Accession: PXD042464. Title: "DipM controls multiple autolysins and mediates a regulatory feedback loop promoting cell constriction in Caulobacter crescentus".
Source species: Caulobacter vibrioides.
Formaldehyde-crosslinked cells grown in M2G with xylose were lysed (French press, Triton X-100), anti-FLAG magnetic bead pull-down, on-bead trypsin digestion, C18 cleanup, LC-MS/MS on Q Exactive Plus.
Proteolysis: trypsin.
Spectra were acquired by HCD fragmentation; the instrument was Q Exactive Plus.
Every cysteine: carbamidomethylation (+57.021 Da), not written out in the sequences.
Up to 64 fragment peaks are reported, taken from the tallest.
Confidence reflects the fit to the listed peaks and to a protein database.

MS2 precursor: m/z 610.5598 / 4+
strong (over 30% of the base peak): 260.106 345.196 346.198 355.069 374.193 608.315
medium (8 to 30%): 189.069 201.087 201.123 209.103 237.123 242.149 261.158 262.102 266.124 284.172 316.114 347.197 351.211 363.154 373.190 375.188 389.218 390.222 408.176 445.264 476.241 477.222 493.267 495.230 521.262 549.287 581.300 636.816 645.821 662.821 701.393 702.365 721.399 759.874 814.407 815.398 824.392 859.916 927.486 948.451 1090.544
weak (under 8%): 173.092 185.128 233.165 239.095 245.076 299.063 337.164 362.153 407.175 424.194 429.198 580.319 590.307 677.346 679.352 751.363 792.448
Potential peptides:
1) AHQSALIAEDIEAYLHQHQHK [very high]
Calculated mass: 2438.2091 Da; Intensity explained: 37%; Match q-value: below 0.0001; Precursor neutral mass: 2438.210 Da; Order not shown by the fragments: A1-H2, H18-Q19, H20-K21
Peaks accounted for: 608.315 [b6], 495.230 [b5], 721.399 [b7], 759.874 [y12^2], 859.916 [y14^2], 645.821 [y10^2], 477.222 [b5-H2O], 814.407 [y6], 316.114 [internal-AED], 581.300 [y9^2], 815.398 [y13-H2O^2], 209.103 [b2], 824.392 [y13^2], 549.287 [y4], 284.172 [y2], 927.486 [y7], 1090.544 [y8], 702.365 [y11^2], 636.816 [y10-H2O^2], 337.164 [b3], 429.198 [internal-IAED], 677.346 [y5], 580.319 [a6], 751.363 [y12-NH3^2], 590.307 [b6-H2O], 424.194 [b4]